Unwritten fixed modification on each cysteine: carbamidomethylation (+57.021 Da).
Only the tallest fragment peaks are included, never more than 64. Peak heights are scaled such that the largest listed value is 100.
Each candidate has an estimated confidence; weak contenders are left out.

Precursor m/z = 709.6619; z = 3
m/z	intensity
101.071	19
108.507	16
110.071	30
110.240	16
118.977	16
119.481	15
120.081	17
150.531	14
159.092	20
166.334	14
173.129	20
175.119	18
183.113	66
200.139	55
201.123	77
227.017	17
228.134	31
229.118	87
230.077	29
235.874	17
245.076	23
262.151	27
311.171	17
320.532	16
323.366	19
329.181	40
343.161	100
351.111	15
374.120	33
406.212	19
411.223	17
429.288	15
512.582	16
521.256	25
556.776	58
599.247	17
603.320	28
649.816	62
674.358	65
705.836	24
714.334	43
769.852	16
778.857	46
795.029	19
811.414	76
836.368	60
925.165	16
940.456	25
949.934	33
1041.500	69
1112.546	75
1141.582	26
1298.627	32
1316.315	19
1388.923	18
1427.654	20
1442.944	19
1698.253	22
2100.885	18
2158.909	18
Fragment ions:
- y1, 175.119
- y2, 262.151
- y5, 603.320
- y6, 674.358
- y7, 811.414
- y7^2, 406.212
- y8, 940.456
- y9, 1041.500
- y9^2, 521.256
- y10, 1112.546
- y10^2, 556.776
- y11, 1298.627
- y11^2, 649.816
- y12, 1427.654
- y12^2, 714.334
- y13^2, 778.857
- y14^2, 836.368
- y16^2, 949.934
- b2, 229.118
- b3, 343.161
- y13-18^2, 769.852
- a2, 201.123
- int. NL-28, 200.139
- int. NL, 228.134
- int. DN, 230.077
- int. DE, 245.076
- int. DEE, 374.120
- immonium Q, 101.071
- immonium H, 110.071
- immonium W, 159.092
Best match: LDNLDEEWATEHANQVSR
Posterior probability: 99%
Other candidates: -
Modified residues: none | Elemental formula: C89H135N27O34 | Theoretical neutral mass: 2125.9665 Da | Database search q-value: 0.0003 | Measured neutral mass: 2125.964 Da | Residues whose order the peaks leave open: L1-D2, N14-V16

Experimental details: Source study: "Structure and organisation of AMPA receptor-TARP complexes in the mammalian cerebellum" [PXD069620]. The sample comes from Sus scrofa domesticus. Experimental condition: material: cerebellar synaptosome AMPA receptor complexes; treatment: GluA4 nanobody (Nb74) pull-down. The proteins were cleaved with trypsin. Data were collected with HCD fragmentation on Q Exactive Plus.